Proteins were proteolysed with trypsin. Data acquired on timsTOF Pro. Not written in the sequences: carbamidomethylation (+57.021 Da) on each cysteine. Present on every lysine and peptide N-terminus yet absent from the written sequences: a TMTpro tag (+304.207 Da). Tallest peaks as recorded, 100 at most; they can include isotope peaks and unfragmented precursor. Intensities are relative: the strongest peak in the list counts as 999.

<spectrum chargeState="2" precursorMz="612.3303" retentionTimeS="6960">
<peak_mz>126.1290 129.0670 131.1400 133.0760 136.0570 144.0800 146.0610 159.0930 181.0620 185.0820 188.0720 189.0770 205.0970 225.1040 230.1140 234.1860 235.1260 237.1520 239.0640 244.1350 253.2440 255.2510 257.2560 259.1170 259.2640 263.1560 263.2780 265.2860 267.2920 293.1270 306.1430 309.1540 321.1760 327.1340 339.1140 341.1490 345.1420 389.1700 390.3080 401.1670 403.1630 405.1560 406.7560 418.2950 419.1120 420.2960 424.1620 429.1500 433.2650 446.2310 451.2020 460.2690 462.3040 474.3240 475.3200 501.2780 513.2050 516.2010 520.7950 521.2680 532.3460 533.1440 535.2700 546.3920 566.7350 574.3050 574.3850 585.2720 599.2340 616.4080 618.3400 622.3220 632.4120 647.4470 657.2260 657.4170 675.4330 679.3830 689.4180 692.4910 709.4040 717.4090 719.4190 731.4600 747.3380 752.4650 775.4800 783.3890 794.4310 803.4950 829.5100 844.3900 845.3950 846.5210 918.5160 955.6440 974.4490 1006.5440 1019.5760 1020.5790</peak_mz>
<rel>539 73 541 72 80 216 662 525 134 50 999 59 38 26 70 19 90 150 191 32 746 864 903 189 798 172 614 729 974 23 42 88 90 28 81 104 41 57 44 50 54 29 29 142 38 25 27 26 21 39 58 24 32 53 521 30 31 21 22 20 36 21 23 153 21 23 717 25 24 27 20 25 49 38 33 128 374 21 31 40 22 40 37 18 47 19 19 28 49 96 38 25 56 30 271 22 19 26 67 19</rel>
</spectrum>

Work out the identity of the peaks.
205.0970 [y1 +W], 306.1430 [y2 +T], 418.2950 [b1 +I], 475.3200 [b2 +G], 574.3850 [b3 +V], 675.4330 [b4 +T], 803.4950 [b5 +Q], 918.5160 [b6 +D], 1019.5760 [b7 +T], 403.1630 [y3-H2O], 657.4170 [b4-H2O], 390.3080 [a1], 546.3920 [a3], 159.0930 [imm W], 126.1290 [tag reporter], 131.1400 [tag reporter], 1020.5790 [b7 13C]

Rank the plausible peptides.
  IGVTQDTW [99%]

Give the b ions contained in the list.
b1, b2, b3, b4, b5, b6 and b7.

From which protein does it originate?
Ribosome-binding protein 1 (I79_001876, G3GVX1), residues 775 to 782; the same sequence is also encoded elsewhere (other genes: 2).

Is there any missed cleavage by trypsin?
No missed sites.